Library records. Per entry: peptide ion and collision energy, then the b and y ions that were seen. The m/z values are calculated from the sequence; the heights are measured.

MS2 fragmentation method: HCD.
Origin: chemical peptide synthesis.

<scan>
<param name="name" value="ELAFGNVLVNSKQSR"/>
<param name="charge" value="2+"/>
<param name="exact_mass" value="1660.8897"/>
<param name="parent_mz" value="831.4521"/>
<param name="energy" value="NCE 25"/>
<moz>175.119 243.134 314.171 390.210 461.239 601.336 605.337 674.870 710.389 719.379 731.372 818.448 931.532 1201.665</moz>
<int>27.1 14.0 26.6 20.7 18.3 21.5 21.1 82.3 75.3 52.8 26.2 61.7 100.0 27.2</int>
<annotation>"y1" "b2" "b3" "y3" "b4" "y11(2+)" "y5" "y12(2+)" "y13(2+)" "y6" "b7" "y7" "y8" "y11"</annotation>
</scan>

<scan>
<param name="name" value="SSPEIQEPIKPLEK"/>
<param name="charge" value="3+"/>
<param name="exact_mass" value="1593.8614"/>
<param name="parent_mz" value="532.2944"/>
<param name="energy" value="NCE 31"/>
<moz>147.113 175.071 243.650 276.155 307.697 389.239 401.167 412.766 477.287 486.292 541.316 597.858 614.387 662.380 710.906 727.471 754.422 824.524 953.567 1081.625 1194.709 1323.752</moz>
<int>17.8 34.5 0.8 7.2 1.3 2.0 1.1 18.9 2.4 37.4 11.6 54.8 15.2 54.4 100.0 3.6 1.0 44.1 14.8 8.2 7.1 1.1</int>
<annotation>"y1" "b2" "y4(2+)" "y2" "y5(2+)" "y3" "b4" "y7(2+)" "y8(2+)" "y4" "y9(2+)" "y10(2+)" "y5" "y11(2+)" "y12(2+)" "y6" "y13(2+)" "y7" "y8" "y9" "y10" "y11"</annotation>
</scan>

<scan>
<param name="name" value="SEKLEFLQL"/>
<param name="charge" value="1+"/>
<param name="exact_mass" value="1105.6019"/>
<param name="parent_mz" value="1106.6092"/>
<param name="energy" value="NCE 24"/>
<moz>345.177 458.261 587.304 649.356 734.372 762.440 847.456 890.535 975.515</moz>
<int>6.3 10.0 30.7 6.4 48.4 8.5 100.0 11.6 99.2</int>
<annotation>"b3" "b4" "b5" "y5" "b6" "y6" "b7" "y7" "b8"</annotation>
</scan>

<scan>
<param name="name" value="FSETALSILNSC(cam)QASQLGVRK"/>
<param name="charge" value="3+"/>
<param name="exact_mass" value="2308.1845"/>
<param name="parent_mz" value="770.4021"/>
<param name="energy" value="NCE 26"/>
<moz>147.113 235.108 303.214 364.150 394.243 402.282 459.304 465.198 536.235 572.388 573.806 617.322 649.319 674.344 700.446 730.886 736.351 787.428 830.944 849.435 858.516 887.486 923.004 973.528 986.574 1038.049 1081.565 1082.047 1146.605 1233.637 1347.680 1460.764 1573.848 1660.880</moz>
<int>2.5 24.3 5.4 6.1 1.1 1.2 9.8 8.5 9.5 5.6 3.3 6.6 4.4 21.1 3.7 44.4 1.3 27.3 100.0 1.6 7.9 85.6 54.0 53.6 4.2 35.0 23.5 28.5 4.1 6.6 7.5 6.0 0.8 0.8</int>
<annotation>"y1" "b2" "y2" "b3" "y7(2+)" "y3" "y4" "b4" "b5" "y5" "y10(2+)" "y11(2+)" "b6" "y12(2+)" "y6" "y13(2+)" "b7" "y14(2+)" "y15(2+)" "b8" "y8" "y16(2+)" "y17(2+)" "y18(2+)" "y9" "y19(2+)" "y20(2+)" "b20(2+)" "y10" "y11" "y12" "y13" "y14" "y15"</annotation>
</scan>

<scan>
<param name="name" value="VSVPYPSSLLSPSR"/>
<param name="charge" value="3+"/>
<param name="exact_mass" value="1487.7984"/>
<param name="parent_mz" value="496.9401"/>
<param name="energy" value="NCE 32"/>
<moz>175.119 180.106 187.108 223.622 262.151 280.164 359.204 446.236 472.264 546.292 553.796 559.320 643.345 651.856 672.404 759.436 817.409 846.468 930.493 943.521 1106.584</moz>
<int>16.4 3.0 22.8 8.5 7.0 4.1 44.1 100.0 41.5 8.8 12.1 66.0 3.6 2.9 11.7 18.6 5.5 18.6 2.7 80.7 4.6</int>
<annotation>"y1" "y3(2+)" "b2" "y4(2+)" "y2" "y5(2+)" "y3" "y4" "y9(2+)" "b5" "y10(2+)" "y5" "b6" "y12(2+)" "y6" "y7" "b8" "y8" "b9" "y9" "y10"</annotation>
</scan>

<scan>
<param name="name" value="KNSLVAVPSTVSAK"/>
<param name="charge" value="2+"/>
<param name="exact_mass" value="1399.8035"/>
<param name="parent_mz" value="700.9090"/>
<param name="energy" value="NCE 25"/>
<moz>147.113 218.150 243.145 305.182 330.177 404.250 443.261 542.330 592.330 592.338 613.367 636.862 689.383 712.435 788.451 859.488 958.557 997.568 1071.641 1096.636 1158.673 1183.668 1254.705 1272.716</moz>
<int>6.4 4.2 12.7 12.8 4.3 1.7 12.2 30.6 3.8 3.8 16.1 1.6 100.0 54.8 29.0 75.7 44.9 2.1 11.0 1.7 23.1 2.1 4.7 26.7</int>
<annotation>"y1" "y2" "b2" "y3" "b3" "y4" "b4" "b5" "y6" "b12(2+)" "b6" "y13(2+)" "y7" "b7" "y8" "y9" "y10" "b10" "y11" "b11" "y12" "b12" "b13" "y13"</annotation>
</scan>

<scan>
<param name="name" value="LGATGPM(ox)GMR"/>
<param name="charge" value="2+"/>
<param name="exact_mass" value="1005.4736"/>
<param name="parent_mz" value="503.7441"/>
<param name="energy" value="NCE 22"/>
<moz>171.113 175.119 242.150 304.138 306.159 332.649 343.198 363.181 383.173 400.219 418.691 447.202 510.216 607.269 644.307 664.291 701.329 765.338 832.369 836.375 893.397</moz>
<int>38.5 8.0 35.0 4.6 1.5 10.4 31.9 12.2 60.1 18.0 50.6 17.5 1.3 56.9 3.3 100.0 3.2 61.3 2.8 18.6 52.6</int>
<annotation>"b2" "y1" "b3" "y5(2+)" "y2" "y6(2+)" "b4" "y3" "y7(2+)" "b5" "y8(2+)" "y9(2+)" "y4" "y5" "b7" "y6" "b8" "y7" "b9" "y8" "y9"</annotation>
</scan>

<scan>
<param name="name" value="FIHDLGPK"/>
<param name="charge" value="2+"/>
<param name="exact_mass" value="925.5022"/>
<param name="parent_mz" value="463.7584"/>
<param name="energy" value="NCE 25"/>
<moz>147.113 244.166 261.160 301.187 333.682 390.224 398.219 414.271 513.246 529.298 666.357 683.351</moz>
<int>20.7 10.5 17.5 7.1 100.0 28.9 4.7 15.9 6.8 13.5 89.2 7.3</int>
<annotation>"y1" "y2" "b2" "y3" "y6(2+)" "y7(2+)" "b3" "y4" "b4" "y5" "y6" "b6"</annotation>
</scan>